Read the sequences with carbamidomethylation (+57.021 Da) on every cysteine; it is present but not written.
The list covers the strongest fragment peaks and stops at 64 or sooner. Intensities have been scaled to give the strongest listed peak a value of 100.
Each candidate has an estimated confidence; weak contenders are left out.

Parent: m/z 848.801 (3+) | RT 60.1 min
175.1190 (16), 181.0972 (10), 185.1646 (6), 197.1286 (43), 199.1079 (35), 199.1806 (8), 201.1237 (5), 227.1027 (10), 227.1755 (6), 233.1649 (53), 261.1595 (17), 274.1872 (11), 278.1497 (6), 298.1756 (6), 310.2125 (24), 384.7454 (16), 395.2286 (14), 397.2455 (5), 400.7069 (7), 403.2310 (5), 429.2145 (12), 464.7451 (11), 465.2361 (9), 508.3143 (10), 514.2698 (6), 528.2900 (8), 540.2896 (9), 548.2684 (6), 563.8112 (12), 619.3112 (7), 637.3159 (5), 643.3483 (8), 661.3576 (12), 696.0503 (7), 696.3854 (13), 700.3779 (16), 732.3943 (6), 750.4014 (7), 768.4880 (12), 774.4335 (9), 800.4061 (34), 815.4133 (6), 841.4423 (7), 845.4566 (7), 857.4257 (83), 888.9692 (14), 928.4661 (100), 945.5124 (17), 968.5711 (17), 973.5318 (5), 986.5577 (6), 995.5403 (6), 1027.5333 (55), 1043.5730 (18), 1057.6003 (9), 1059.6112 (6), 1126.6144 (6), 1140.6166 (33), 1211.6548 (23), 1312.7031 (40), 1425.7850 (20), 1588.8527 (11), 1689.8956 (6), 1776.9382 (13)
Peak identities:
928.47: y8
857.43: y7
1027.53: y9
233.16: a2
197.13: int PV
1312.70: y12
199.11: int PT
800.41: y6
1140.62: y10
310.21: int PVI
1211.65: y11
1425.79: y13
1043.57: y19++
945.51: y17++
261.16: b2
175.12: y1
395.23: int PTPV
888.97: y16++
1776.94: y16
661.36: int PVISTY
429.21: y7++
1588.85: y14
274.19: y2
508.31: int PTPVI
181.10: int PT-H2O
465.24: int ISTY
540.29: y4
845.46: y15++
400.71: y6++
1689.90: y15
514.27: y9++
298.18: int TPV
397.25: int PVIS
403.23: y3
201.12: int IS
First choice: FLPTPVISTYITALVAGPYHEVR
P(correct): 0.99
Competing matches: none
PTMs: none; Share of listed intensity explained: 76%; Cleavages seen: 18 of 22; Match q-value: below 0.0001; Protein: Aminopeptidase N (FRAAL1858, Q0RPM3); Position in protein: 179-201; Organism: Frankia alni; Residues the ladder does not order: F1-L2, P3-T4, P5-V6, P18-Y19

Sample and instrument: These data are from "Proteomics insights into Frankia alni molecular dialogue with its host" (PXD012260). Biological source: Frankia alni ACN14a. Peptides were produced with trypsin as the protease. MS instrument: Q Exactive.